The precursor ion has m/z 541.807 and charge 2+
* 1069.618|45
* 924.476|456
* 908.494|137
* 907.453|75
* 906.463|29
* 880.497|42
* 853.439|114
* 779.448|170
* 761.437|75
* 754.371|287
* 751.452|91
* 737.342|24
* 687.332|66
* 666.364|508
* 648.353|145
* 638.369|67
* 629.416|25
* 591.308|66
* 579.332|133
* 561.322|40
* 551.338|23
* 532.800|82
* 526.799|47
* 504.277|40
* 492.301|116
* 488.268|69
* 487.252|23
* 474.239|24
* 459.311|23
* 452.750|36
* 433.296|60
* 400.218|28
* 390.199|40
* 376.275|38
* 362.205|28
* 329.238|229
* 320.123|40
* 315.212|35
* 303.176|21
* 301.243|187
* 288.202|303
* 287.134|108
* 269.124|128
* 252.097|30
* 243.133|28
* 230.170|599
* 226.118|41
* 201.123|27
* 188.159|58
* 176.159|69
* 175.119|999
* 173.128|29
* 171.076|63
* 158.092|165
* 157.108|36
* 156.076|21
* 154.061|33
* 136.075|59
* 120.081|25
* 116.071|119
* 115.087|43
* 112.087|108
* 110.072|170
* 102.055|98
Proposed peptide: (tmt)-VYSSIER - very high
PTMs: a TMT 6/10/11-plex tag on the N-terminus; Elemental formula: C45[13C]4H80N11[15N]O15; Theoretical neutral mass: 1081.5971 Da; Explained intensity: 67%; Cleavages seen: 6 of 6; Protein: Uncharacterized protein (NEMVEDRAFT_v1g241555, A7RYG2); Neutral mass: 1081.599 Da; Residues whose order the peaks leave open: none
Fragment assignments: 102.055 is E immonium, 112.087 is R-NH3 immonium, 136.075 is Y immonium, 157.108 is y_1-H2O, 158.092 is y_1-NH3, 173.128 is internal SI-CO, 175.119 is y_1, 201.123 is internal SI, 230.170 is tag ion, 243.133 is internal IE, 287.134 is y_2-NH3, 301.243 is a_1, 329.238 is b_1, 400.218 is y_3-NH3, 487.252 is y_4-NH3, 492.301 is b_2, 504.277 is y_4, 532.800 is precursor-H2O^2, 551.338 is a_3, 561.322 is b_3-H2O, 579.332 is b_3, 591.308 is y_5, 638.369 is a_4, 648.353 is b_4-H2O, 666.364 is b_4, 737.342 is y_6-NH3, 751.452 is a_5, 754.371 is y_6, 761.437 is b_5-H2O, 779.448 is b_5, 880.497 is a_6, 908.494 is b_6

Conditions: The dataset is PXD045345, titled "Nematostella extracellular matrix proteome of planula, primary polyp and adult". The biological material was derived from Nematostella vectensis. Experimental condition: material: decellularized mesoglea (extracellular matrix). Proteins were cut into peptides with trypsin. Mass spectrometer: Q Exactive.